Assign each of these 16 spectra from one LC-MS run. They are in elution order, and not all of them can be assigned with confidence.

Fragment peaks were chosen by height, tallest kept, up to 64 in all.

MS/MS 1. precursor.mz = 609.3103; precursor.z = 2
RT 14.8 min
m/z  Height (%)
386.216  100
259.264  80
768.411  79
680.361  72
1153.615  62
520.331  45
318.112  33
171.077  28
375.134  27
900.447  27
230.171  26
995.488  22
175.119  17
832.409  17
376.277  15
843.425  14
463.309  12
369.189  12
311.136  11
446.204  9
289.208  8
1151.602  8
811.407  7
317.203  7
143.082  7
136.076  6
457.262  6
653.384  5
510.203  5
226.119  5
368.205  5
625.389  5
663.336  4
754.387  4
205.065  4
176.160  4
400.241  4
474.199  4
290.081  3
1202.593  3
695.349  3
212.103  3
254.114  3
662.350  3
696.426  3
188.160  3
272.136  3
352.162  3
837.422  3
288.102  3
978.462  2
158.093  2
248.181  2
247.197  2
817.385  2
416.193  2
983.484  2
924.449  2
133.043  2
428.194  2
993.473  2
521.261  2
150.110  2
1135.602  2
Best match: [TMT6plex]-SM[Oxidation]GPVDPNR
Certainty: very high, 99%
Peak assignments:
y1 +R 175.119
y3 +PN 386.216
y7 754.387
b1 +[TMT6plex]-S 317.203
b3 +M[Oxidation]G 521.261
b6 +PVD 832.409
y1-NH3 158.093
y2-NH3 272.136
y3-H2O 368.205
y3-NH3 369.189
y8-CH4SO 837.422
b2-CH4SO 400.241
b3-CH4SO 457.262
b5-CH4SO 653.384
b6-CH4SO 768.411
a1 289.208
cleaved tag 230.171

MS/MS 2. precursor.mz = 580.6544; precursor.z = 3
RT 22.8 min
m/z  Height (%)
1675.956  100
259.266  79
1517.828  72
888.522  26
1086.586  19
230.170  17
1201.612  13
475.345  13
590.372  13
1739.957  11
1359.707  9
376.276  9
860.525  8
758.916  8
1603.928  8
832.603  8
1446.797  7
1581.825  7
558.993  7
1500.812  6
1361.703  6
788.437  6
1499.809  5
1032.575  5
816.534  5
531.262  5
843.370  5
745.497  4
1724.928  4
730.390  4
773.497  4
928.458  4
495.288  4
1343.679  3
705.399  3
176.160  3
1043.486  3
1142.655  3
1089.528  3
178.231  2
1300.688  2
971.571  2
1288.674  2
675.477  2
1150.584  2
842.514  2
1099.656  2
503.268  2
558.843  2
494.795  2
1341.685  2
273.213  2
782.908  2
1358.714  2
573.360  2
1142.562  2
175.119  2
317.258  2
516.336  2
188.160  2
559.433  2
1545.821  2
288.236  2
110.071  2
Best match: [TMT6plex]-K[TMT6plex]GEDM[Oxidation]N[Deamidated]DVK[TMT6plex]
Certainty: high, 85%
Other candidates: something else, very low, 15%
Peak assignments:
y1 +K[TMT6plex] 376.276
y2 +V 475.345
y3 +D 590.372
y4 +N[Deamidated] 705.399
b3 +[TMT6plex]-K[TMT6plex]GE 773.497
b4 +D 888.522
b6 +M[Oxidation]N[Deamidated] 1150.584
y5-CH4SO 788.437
y8-CH4SO 1089.528
b6-CH4SO 1086.586
b7-CH4SO 1201.612
b8-CH4SO 1300.688
a1 559.433
a3 745.497
a4 860.525
prec 1739.957
cleaved tag 230.170

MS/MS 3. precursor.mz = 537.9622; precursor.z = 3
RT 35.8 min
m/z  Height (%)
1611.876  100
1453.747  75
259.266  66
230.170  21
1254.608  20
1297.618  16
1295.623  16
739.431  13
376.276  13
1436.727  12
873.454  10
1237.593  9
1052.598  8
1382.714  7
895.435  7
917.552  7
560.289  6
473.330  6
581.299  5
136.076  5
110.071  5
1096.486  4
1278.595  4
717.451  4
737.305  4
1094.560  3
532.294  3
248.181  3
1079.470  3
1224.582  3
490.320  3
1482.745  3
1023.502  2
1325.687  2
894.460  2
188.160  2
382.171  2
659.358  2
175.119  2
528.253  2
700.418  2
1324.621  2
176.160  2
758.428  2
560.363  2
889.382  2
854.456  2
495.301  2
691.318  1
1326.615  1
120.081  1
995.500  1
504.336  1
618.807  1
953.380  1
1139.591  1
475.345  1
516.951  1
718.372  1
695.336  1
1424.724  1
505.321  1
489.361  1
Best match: [TMT6plex]-GSGEVVDQVNK[TMT6plex] with a sodium ion in place of a proton (+21.982 Da); the site is not settled
Certainty: low, 40%
Other candidates: something else, low, 60%
Peak assignments:
y1 +K[TMT6plex] 376.276
y2 +N 490.320
y4 +QV 717.451
y5 +D[Cation:Na] 854.456
y7 +VV 1052.598
y10 +SGE 1325.687
b4 560.289
b5 +V 659.358
b6 +V 758.428
b7 +D[Cation:Na] 895.435
b8 +Q 1023.502
y4-NH3 700.418
a8 995.500
prec-NH3+++ 532.294
prec 1611.876
cleaved tag 230.170

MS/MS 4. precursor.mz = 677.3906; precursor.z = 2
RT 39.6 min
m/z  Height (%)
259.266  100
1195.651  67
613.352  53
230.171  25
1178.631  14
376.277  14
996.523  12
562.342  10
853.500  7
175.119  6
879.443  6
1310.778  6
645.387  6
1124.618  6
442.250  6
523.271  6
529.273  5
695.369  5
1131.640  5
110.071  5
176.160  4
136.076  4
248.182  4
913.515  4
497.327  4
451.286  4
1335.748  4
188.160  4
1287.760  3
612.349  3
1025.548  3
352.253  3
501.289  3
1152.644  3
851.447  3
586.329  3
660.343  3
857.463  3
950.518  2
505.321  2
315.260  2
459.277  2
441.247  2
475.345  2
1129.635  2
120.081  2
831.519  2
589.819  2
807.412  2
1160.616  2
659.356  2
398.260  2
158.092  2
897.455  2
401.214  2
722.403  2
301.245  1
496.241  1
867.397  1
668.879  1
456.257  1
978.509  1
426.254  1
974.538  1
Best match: [TMT6plex]-VGDQVEVK[TMT6plex] plus a sodium ion in place of a proton (+21.982 Da), site not determined
Certainty: low, 40%
Other candidates: something else, low, 60%
Peak assignments:
y1 +K[TMT6plex] 376.277
y2 +V 475.345
y5 +QVE 831.519
y7 +GD[Cation:Na] 1025.548
b3 +[TMT6plex]-VGD[Cation:Na] 523.271
b6 +QVE 879.443
b7 +V 978.509
y6-H2O 950.518
a1 301.245
a6 851.447
prec-NH3++ 668.879
cleaved tag 230.171

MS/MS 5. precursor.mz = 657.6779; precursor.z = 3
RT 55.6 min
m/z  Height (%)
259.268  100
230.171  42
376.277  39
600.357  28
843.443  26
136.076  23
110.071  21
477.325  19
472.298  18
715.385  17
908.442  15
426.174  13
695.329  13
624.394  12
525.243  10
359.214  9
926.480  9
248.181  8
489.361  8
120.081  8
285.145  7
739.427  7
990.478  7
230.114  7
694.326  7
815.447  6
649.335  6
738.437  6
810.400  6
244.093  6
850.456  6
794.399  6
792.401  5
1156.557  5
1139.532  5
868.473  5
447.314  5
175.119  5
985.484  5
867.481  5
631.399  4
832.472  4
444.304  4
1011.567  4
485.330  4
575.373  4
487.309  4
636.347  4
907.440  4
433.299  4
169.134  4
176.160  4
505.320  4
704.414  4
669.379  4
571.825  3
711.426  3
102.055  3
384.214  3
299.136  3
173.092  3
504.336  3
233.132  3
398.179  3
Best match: [TMT6plex]-EIQDQM[Oxidation]IEN[Deamidated]FTK[TMT6plex]
Certainty: moderate, 75%
Other candidates: [TMT6plex]-EIQDQM[Oxidation]IENFTK[TMT6plex] picked at isotope +1, very low, 15%
Peak assignments under the best match:
y1 +K[TMT6plex] 376.277
y2 +T 477.325
y3 +F 624.394
y4 +N[Deamidated] 739.427
b1 +[TMT6plex]-E 359.214
b2 +I 472.298
b3 +Q 600.357
b4 +D 715.385
b5 +Q 843.443
b6 +M[Oxidation] 990.478
y5-H2O 850.456
b6-CH4SO 926.480
a2 444.304
a5 815.447
prec-CH4SO+++ 636.347
imm. E 102.055
imm. F 120.081
cleaved tag 230.171

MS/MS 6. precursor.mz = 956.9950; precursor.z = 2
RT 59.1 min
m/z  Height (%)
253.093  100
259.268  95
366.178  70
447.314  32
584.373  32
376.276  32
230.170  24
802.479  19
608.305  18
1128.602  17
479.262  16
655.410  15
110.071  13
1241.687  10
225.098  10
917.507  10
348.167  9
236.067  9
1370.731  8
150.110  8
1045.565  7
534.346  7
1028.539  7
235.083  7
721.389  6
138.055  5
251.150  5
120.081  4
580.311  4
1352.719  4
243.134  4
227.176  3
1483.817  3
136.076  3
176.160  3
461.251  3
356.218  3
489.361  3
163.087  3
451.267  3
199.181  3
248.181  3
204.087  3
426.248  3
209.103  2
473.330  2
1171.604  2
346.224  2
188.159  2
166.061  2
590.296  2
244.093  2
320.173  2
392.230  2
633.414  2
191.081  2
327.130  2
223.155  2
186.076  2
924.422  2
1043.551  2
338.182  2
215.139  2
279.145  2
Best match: DHLLELM[Oxidation]QDFAHAK[TMT6plex]
Certainty: very high, 99%
Peak assignments:
y1 +K[TMT6plex] 376.276
y2 +A 447.314
y3 +H 584.373
y4 +A 655.410
y5 +F 802.479
y6 +D 917.507
y7 +Q 1045.565
b2 +DH 253.093
b3 +L 366.178
b4 +L 479.262
b5 +E 608.305
b6 +L 721.389
y7-NH3 1028.539
y8-CH4SO 1128.602
y9-CH4SO 1241.687
y10-CH4SO 1370.731
y11-CH4SO 1483.817
b2-H2O 235.083
b3-H2O 348.167
b4-H2O 461.251
b5-H2O 590.296
a2 225.098
a3 338.182
a4 451.267
a5 580.311
internal LL-CO 199.181
internal AH 209.103
internal LE-CO 215.139
internal HL-CO 223.155
internal LL 227.176
internal LE 243.134
internal QD 244.093
internal HL 251.150
internal LLE 356.218
imm. H 110.071
imm. F 120.081
cleaved tag 230.170

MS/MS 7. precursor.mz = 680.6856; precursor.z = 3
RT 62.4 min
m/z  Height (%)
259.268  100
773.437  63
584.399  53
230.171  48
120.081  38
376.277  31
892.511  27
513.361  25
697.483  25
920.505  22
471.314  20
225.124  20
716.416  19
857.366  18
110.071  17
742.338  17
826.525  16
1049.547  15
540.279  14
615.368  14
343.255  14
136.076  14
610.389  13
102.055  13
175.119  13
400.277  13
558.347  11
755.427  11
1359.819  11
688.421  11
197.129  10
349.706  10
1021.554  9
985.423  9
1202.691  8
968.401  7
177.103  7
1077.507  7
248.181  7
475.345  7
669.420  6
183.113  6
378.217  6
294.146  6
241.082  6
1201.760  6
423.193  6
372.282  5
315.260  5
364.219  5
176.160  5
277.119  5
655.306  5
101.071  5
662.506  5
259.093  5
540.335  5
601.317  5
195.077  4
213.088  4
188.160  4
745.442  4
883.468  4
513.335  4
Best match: [TMT6plex]-GILALETQQN[Deamidated]SDTTYR
Certainty: very high, 98%
Peak assignments:
y1 +R 175.119
y4 +TTY 540.279
y5 +D 655.306
y6 +S 742.338
y7 +N[Deamidated] 857.366
y8 +Q 985.423
b2 +[TMT6plex]-GI 400.277
b3 +L 513.361
b4 +A 584.399
b5 +L 697.483
b6 +E 826.525
y8-NH3 968.401
a2 372.282
imm. Q 101.071
imm. E 102.055
imm. Y 136.076
cleaved tag 230.171

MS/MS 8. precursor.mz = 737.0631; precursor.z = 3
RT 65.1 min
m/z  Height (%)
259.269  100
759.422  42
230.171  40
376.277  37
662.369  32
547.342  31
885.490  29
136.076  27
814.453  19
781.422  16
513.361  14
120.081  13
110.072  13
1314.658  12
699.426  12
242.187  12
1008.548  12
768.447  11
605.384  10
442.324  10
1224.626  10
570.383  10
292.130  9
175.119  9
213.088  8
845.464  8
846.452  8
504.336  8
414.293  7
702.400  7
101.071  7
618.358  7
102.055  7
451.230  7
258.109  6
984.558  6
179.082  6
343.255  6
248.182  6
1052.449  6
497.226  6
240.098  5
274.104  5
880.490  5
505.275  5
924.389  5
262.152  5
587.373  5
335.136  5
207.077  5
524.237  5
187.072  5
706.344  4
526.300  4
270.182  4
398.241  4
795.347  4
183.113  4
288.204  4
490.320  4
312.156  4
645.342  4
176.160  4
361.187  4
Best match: [TMT6plex]-LVQEN[Deamidated]AVSEGAVYIQTTR picked at isotope +1
Certainty: high, 90%
Peak assignments:
y1 +R 175.119
y4 +QTT 505.275
y5 +I 618.358
y6 +Y 781.422
y7 +V 880.490
y9 +GA 1008.548
y11 +SE 1224.626
b1 +[TMT6plex]-L 343.255
b2 +V 442.324
b3 +Q 570.383
b4 +E 699.426
b5 +N[Deamidated] 814.453
b6 +A 885.490
b7 +V 984.558
internal EGA-H2O 240.098
internal EGA 258.109
internal SEG 274.104
imm. Q 101.071
imm. E 102.055
imm. Y 136.076
cleaved tag 230.171

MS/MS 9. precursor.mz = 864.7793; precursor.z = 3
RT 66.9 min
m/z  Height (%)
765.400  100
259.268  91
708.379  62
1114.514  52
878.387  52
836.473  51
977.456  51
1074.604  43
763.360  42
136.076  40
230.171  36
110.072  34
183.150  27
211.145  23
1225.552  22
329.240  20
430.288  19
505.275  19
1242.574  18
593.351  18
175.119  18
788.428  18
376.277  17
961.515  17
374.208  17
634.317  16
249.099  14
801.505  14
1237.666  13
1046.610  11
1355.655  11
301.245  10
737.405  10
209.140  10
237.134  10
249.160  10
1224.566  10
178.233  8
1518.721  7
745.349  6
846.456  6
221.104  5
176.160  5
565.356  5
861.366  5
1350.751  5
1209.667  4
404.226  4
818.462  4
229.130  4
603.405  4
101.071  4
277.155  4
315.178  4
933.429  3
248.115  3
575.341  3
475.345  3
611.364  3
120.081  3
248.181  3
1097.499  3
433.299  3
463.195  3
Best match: [TMT6plex]-VTYN[Deamidated]GVPIYIQHVN[Deamidated]EETGTAR
Certainty: very high, 99%
Peak assignments:
y1 +R 175.119
y4 +GTA 404.226
y5 +T 505.275
y6 +E 634.317
y7 +E 763.360
y8 +N[Deamidated] 878.387
y9 +V 977.456
y10 +H 1114.514
y11 +Q 1242.574
y12 +I 1355.655
y13 +Y 1518.721
b1 +[TMT6plex]-V 329.240
b2 +T 430.288
b3 +Y 593.351
b4 +N[Deamidated] 708.379
b5 +G 765.400
b7 +VP 961.515
b8 +I 1074.604
b9 +Y 1237.666
b10 +I 1350.751
y2-NH3 229.130
y7-H2O 745.349
y8-NH3 861.366
y11-H2O 1224.566
y11-NH3 1225.552
b3-H2O 575.341
b6-H2O 846.456
a1 301.245
a3 565.356
a5 737.405
a8 1046.610
a9 1209.667
internal PI-CO 183.150
internal HV-CO 209.140
internal PI 211.145
internal HV 237.134
internal IY-CO 249.160
internal IY 277.155
internal PIY 374.208
imm. Q 101.071
imm. H 110.072
imm. Y 136.076
cleaved tag 230.171

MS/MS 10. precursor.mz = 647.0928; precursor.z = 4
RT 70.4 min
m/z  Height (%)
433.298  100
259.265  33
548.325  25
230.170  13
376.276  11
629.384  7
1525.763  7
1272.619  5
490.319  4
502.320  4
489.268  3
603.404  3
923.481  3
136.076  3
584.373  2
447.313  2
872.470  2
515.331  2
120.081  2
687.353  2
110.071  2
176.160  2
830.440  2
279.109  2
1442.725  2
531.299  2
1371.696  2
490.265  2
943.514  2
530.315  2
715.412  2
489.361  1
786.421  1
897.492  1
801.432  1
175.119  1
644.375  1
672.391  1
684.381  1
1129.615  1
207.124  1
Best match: [TMT6plex]-NLDDVHPHDVATVLDAEGIAVR
Certainty: high, 90%
Peak assignments:
y1 +R 175.119
y5 515.331
y6 +E 644.375
y7 +A 715.412
y8 +D 830.440
y9 +L 943.514
b4 687.353
b5 +V 786.421
b6 +H 923.481
b9 +PHD 1272.619
b10 +V 1371.696
b11 +A 1442.725
b12-H2O 1525.763
imm. H 110.071
cleaved tag 230.170

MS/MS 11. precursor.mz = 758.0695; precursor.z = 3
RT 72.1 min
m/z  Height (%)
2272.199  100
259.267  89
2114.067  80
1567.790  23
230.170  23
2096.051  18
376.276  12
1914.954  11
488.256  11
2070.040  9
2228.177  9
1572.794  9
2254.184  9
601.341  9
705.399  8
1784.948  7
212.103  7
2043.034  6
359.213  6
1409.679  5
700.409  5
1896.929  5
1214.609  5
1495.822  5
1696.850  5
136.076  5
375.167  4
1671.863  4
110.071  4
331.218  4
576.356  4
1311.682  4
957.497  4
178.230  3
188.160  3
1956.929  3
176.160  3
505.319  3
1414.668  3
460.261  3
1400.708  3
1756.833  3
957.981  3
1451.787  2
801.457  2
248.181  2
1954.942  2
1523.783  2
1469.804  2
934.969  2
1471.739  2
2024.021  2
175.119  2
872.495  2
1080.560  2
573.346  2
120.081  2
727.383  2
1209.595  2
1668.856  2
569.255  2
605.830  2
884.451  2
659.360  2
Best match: [TMT6plex]-EELVTASVGTTLDEAEK[TMT6plex] and a sodium ion in place of a proton (+21.982 Da), position not fixed by the fragments
Certainty: high, 90%
Peak assignments:
y1 +K[TMT6plex] 376.276
y2 +E 505.319
y3 +A 576.356
y4 +E 705.399
y9 1214.609
y11 +SV 1400.708
y12 +A 1471.739
y13 +T 1572.794
y14 +V 1671.863
y15 +L 1784.948
y16++ +E 957.497
b1 +[TMT6plex]-E 359.213
b2 +E 488.256
b3 +L 601.341
b4 +V 700.409
b5 +T 801.457
b6 +A 872.495
b14 1696.850
b16 +AE 1896.929
a1 331.218
a2 460.261
a3 573.346
a14 1668.856
prec 2272.199
cleaved tag 230.170

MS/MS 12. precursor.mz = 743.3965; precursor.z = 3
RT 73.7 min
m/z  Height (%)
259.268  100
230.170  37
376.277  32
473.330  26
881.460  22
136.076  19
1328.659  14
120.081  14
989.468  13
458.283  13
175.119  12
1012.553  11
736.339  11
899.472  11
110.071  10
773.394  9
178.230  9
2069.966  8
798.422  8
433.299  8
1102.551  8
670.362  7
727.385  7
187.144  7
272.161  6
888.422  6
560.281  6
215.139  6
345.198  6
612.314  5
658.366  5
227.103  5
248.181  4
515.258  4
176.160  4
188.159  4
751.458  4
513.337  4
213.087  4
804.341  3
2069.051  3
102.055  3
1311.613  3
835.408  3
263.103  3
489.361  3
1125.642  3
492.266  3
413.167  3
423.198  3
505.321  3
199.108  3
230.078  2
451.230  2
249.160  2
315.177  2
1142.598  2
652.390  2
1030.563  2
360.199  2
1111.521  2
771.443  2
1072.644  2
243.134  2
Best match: [TMT6plex]-DLPDGATIILTN[Deamidated]NVAEQGR picked at isotope +1
Certainty: high, 90%
Peak assignments:
y1 +R 175.119
y3 +QG 360.199
y5 +AE 560.281
y7 +NV 773.394
y8 +N[Deamidated] 888.422
y9 +T 989.468
y10 +L 1102.551
b1 +[TMT6plex]-D 345.198
b2 +L 458.283
b4 +PD 670.362
b5 +G 727.385
b6 +A 798.422
b7 +T 899.472
b8 +I 1012.553
b9 +I 1125.642
b7-H2O 881.460
imm. E 102.055
cleaved tag 230.170

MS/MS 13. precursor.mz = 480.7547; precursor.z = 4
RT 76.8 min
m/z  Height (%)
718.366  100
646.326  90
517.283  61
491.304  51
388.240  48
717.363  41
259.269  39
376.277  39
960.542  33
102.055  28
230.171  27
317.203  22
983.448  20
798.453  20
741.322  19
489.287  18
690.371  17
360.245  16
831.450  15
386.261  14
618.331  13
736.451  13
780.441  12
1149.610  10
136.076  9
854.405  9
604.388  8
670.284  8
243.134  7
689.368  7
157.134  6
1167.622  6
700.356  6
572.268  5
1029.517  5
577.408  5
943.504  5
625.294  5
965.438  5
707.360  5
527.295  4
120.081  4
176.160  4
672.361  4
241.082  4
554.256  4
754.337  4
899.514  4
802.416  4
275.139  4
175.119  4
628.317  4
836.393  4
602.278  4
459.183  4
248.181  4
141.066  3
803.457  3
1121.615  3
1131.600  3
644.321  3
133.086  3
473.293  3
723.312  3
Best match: [TMT6plex]-SAEEALEYGLIDK[TMT6plex] with an aluminium ion in place of three protons (+23.958 Da); the site is not settled
Certainty: high, 90%
Peak assignments:
y1 +K[TMT6plex] 376.277
y2 +D 491.304
y3 +I 604.388
b1 +[TMT6plex]-S 317.203
b2 +A 388.240
b3 +E 517.283
b4 +E 646.326
b5 +A 717.363
b7 +LE[Cation:Al] 983.448
y2-H2O 473.293
b4-H2O 628.317
b7-H2O 965.438
a2 360.245
a3 489.287
a4 618.331
a5 689.368
imm. E 102.055
imm. Y 136.076
cleaved tag 230.171

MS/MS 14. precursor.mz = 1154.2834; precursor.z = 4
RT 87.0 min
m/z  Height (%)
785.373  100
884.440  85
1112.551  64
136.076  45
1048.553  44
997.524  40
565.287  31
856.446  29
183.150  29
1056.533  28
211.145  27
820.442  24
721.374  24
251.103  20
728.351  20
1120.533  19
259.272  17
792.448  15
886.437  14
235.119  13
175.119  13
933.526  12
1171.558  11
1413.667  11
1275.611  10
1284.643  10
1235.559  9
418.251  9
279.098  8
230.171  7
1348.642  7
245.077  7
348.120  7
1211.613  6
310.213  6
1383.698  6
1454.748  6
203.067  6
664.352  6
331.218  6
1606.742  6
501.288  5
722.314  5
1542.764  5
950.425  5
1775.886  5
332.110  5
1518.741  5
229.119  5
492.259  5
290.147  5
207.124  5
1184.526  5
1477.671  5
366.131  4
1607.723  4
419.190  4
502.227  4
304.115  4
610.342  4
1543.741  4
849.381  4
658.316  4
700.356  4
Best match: [TMT6plex]-TSM[Oxidation]YGVLDYSDEPLVSTDYNTNPHSAVIDGLTTM[Dioxidation]VMEDR
Certainty: very low, 20%
Other candidates: [TMT6plex]-TSM[Oxidation]YGVLDYSDEPLVSTDYNTNPHSAVIDGLTTMVM[Dioxidation]EDR, very low, 15%; something else, moderate, 65%
Peak assignments under the best match:
y1 +R 175.119
y2 +D 290.147
y3 +E 419.190
y10 1184.526
b1 +[TMT6plex]-T 331.218
b2 +S 418.251
b3 +M[Oxidation] 565.287
b4 +Y 728.351
b5 +G 785.373
b6 +V 884.440
b7 +L 997.524
b8 +D 1112.551
b9 +Y 1275.611
b11 +SD 1477.671
b3-CH4SO 501.288
b4-CH4SO 664.352
b5-CH4SO 721.374
b6-CH4SO 820.442
b7-CH4SO 933.526
b8-CH4SO 1048.553
b9-CH4SO 1211.613
a4 700.356
a6 856.446
internal PL-CO 183.150
internal SD 203.067
internal PH-CO 207.124
internal PL 211.145
internal LD 229.119
internal PH 235.119
internal DE 245.077
internal YS 251.103
internal DY 279.098
internal STD 304.115
internal PLV 310.213
internal SDE 332.110
internal DYS-H2O 348.120
internal DYS 366.131
internal PHSAV 492.259
imm. Y 136.076
cleaved tag 230.171

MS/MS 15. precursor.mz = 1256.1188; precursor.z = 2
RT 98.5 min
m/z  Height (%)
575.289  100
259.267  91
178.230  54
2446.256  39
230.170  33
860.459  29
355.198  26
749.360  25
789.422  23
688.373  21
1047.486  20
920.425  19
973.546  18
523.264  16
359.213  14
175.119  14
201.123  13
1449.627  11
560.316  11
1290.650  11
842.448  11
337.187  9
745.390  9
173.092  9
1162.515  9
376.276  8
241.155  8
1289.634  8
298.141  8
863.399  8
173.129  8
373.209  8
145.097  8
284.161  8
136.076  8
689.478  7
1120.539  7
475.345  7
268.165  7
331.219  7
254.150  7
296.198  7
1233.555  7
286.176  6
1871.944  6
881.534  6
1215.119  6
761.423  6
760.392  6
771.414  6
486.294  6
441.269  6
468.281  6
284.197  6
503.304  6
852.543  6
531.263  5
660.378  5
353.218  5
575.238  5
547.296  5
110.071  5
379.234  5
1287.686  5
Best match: [TMT6plex]-ETDITALM[Oxidation]TAVTEEAEASLNR picked at isotope +1
Certainty: high, 90%
Peak assignments:
y1 +R 175.119
y5 560.316
y7 +AE 760.392
y12 1289.634
b1 +[TMT6plex]-E 359.213
b3 +TD 575.289
b4 +I 688.373
b5 +T 789.422
b6 +A 860.459
b7 +L 973.546
b5-H2O 771.414
b6-H2O 842.448
a1 331.219
a3 547.296
a4 660.378
a5 761.423
internal ITA-H2O 268.165
internal ITA 286.176
internal TAVT 373.209
cleaved tag 230.170

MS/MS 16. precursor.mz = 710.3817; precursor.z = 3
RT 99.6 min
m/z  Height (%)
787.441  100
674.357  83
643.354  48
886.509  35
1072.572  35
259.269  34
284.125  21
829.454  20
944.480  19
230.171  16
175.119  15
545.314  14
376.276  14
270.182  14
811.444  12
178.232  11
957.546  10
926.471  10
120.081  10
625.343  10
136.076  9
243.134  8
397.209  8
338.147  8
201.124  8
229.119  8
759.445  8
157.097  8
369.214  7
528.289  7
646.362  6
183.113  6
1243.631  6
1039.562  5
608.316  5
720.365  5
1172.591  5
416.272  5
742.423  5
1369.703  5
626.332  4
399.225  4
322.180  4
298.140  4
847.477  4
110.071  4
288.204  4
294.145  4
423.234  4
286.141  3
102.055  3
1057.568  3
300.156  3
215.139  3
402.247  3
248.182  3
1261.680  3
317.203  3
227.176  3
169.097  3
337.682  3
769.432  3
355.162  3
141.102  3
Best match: [TMT6plex]-SVEELVADLNSVP[Oxidation]ENIR
Certainty: moderate, 70%
Other candidates: something else, very low, 30%
Peak assignments:
y1 +R 175.119
y2 +I 288.204
y3 +N 402.247
y8 944.480
y9 +L 1057.568
y10 +D 1172.591
y11 +A 1243.631
b1 +[TMT6plex]-S 317.203
b2 +V 416.272
b3 +E 545.314
b4 +E 674.357
b5 +L 787.441
b6 +V 886.509
b7 +A 957.546
b8 +D 1072.572
y5-H2O 626.332
y8-H2O 926.471
y9-H2O 1039.562
b5-H2O 769.432
b11-NH3 1369.703
a4 646.362
a5 759.445
internal VE-CO 201.124
internal EL-CO 215.139
internal VE 229.119
internal EL 243.134
internal VAD 286.141
internal ADL 300.156
internal LVAD 399.225
imm. E 102.055
cleaved tag 230.171

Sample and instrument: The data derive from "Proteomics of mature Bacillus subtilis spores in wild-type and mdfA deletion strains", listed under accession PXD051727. Organism: Bacillus subtilis PY79. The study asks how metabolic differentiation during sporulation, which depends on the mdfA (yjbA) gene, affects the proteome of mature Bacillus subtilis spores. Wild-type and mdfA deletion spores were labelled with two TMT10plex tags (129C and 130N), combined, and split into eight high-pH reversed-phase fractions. Recorded for this sample: strain: PY79; material: mature spores; extract: high pH reversed-phase peptide fraction; fraction: 2. The proteins had been digested by trypsin. The instrument used was Orbitrap Fusion.